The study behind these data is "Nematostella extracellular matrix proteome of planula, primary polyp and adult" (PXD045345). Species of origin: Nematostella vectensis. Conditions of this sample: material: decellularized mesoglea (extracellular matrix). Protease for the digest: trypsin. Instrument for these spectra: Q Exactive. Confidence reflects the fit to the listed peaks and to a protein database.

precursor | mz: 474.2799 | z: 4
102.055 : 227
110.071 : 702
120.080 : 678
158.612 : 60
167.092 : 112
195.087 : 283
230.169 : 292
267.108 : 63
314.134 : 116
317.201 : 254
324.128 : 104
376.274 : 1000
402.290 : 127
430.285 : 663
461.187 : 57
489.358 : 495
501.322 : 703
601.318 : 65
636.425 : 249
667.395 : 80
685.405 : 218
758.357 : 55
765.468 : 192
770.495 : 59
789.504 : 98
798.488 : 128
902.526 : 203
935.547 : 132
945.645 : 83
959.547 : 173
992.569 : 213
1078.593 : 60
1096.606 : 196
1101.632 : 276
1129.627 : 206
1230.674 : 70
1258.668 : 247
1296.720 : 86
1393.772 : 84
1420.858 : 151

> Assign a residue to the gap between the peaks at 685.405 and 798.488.
The residue matching the gap of 113.083 is leucine or isoleucine (L/I), residue mass 113.084.

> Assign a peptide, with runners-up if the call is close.
- (+229.16)-SLAPSIHGHEFIK(+229.16) | 99%

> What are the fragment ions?
- E immonium, 102.055
- H immonium, 110.071
- F immonium, 120.080
- int HG-CO, 167.092
- int HG, 195.087
- tag ion, 230.169
- int HE, 267.108
- b1, 317.201
- int GHE, 324.128
- y1, 376.274
- a2, 402.290
- b2, 430.285
- int HGHE, 461.187
- y2, 489.358
- b3, 501.322
- y3, 636.425
- b5-H2O, 667.395
- b5, 685.405
- y4, 765.468
- a6, 770.495
- b6, 798.488
- y5, 902.526
- b7, 935.547
- y6, 959.547
- b8, 992.569
- y7-H2O, 1078.593
- y7, 1096.606
- a9, 1101.632
- b9, 1129.627
- a10, 1230.674
- b10, 1258.668
- y9, 1296.720
- y10, 1393.772

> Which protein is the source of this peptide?
DNA replication licensing factor MCM3 (NEMVEDRAFT_v1g215383, A7SPE9), residues 298 to 310; the same sequence is also encoded elsewhere (other genes: 1).

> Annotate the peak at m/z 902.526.
The peak at m/z 902.526 comes from y5, that is, the last 5 residues (HEFIK), charge 1+.